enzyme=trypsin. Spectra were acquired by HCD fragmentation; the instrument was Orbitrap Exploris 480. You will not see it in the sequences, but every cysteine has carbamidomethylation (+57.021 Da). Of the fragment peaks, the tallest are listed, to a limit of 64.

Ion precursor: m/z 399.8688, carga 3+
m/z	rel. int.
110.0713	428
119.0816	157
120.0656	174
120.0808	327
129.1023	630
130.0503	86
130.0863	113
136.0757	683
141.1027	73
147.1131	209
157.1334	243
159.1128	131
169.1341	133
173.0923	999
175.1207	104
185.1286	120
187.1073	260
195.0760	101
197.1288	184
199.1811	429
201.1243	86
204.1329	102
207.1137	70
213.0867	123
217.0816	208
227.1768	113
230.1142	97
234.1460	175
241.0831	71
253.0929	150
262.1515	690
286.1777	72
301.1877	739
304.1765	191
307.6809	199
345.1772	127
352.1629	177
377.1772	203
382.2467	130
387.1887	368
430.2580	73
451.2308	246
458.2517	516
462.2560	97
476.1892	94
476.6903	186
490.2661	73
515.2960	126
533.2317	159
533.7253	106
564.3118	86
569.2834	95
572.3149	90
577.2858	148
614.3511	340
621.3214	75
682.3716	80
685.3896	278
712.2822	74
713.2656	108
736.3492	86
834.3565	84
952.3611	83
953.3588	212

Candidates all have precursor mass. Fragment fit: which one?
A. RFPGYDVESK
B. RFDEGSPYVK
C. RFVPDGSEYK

It's A: RFPGYDVESK. In terms of matched b and y ions, the counts are 8 for A, 2 for B and 2 for C.

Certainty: 99%
Peak assignments:
173.0923  y3-H2O(2+)
136.0757  imm(Y)
129.1023  y1-H2O
458.2517  b4
120.0808  imm(F)
147.1131  y1
304.1765  b2
234.1460  y2
577.2858  y5
345.1772  y3-H2O
130.0863  y1-NH3
462.2560  y4
736.3492  b6
621.3214  b5
430.2580  a4